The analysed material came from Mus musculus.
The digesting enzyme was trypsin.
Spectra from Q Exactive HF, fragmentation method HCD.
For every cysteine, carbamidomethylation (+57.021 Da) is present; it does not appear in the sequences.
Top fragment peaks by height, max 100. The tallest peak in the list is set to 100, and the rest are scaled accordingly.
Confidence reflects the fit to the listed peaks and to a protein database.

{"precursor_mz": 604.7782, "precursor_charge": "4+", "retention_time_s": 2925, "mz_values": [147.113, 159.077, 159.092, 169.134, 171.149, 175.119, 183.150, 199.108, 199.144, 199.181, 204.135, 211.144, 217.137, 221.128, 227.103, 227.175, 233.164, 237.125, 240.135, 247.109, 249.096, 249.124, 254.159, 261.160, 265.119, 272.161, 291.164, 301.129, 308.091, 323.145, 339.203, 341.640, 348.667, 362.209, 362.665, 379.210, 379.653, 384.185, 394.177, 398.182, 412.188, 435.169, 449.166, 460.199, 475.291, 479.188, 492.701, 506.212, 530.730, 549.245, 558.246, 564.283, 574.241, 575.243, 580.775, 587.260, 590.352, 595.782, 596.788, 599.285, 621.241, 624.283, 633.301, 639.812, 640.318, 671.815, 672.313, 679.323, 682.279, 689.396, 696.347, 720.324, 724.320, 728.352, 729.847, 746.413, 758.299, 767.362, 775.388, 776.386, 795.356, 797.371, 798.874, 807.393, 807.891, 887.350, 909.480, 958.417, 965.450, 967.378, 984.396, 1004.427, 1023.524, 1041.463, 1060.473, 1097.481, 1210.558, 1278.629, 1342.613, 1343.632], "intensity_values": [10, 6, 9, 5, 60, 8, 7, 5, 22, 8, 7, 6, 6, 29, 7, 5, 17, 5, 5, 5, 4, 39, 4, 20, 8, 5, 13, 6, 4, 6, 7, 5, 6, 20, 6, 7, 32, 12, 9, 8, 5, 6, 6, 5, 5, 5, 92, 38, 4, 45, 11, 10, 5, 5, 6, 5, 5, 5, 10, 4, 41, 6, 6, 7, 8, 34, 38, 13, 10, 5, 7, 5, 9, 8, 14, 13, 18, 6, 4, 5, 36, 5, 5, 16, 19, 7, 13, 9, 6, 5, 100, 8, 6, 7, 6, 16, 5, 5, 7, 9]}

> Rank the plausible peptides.
IQHGQCAYTFILPEHDGNCR
ID confidence: 99%

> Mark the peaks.
175.119 is y(1)+, 506.212 is y(4)+, 621.241 is y(5)+, 758.299 is y(6)+, 379.653 is y(6)++, 887.350 is y(7)+, 984.396 is y(8)+, 492.701 is y(8)++, 1097.481 is y(9)+, 549.245 is y(9)++, 1210.558 is y(10)+, 679.323 is y(11)++, 729.847 is y(12)++, 379.210 is b(3)+, 564.283 is b(5)+, 724.320 is b(6)+, 362.665 is b(6)++, 795.356 is b(7)+, 398.182 is b(7)++, 958.417 is b(8)+, 599.285 is b(15)+++, 435.169 is y(7)-H2O++, 967.378 is y(8)-NH3+, 596.788 is y(10)-H2O++, 767.362 is a(7)+, 183.150 is int(LP-CO), 199.108 is int(PE-CO), 199.181 is int(IL-CO), 211.144 is int(LP), 221.128 is int(TF-CO), 227.103 is int(PE), 227.175 is int(IL), 233.164 is int(FI-CO), 237.125 is int(YT-CO), 247.109 is int(YT-H2O), 249.124 is int(TF), 261.160 is int(FI), 265.119 is int(YT), 323.145 is int(QHG), 362.209 is int(TFI), 394.177 is int(YTF-H2O), 412.188 is int(YTF), 475.291 is int(TFIL), 479.188 is int(PEHD)
Likely also present: WNYGALSSGVR/2 at m/z 605.30, with 301.129 is b(2)+, 689.396 is y(7)+, 746.413 is y(8)+, 909.480 is y(9)+, 1023.524 is y(10)+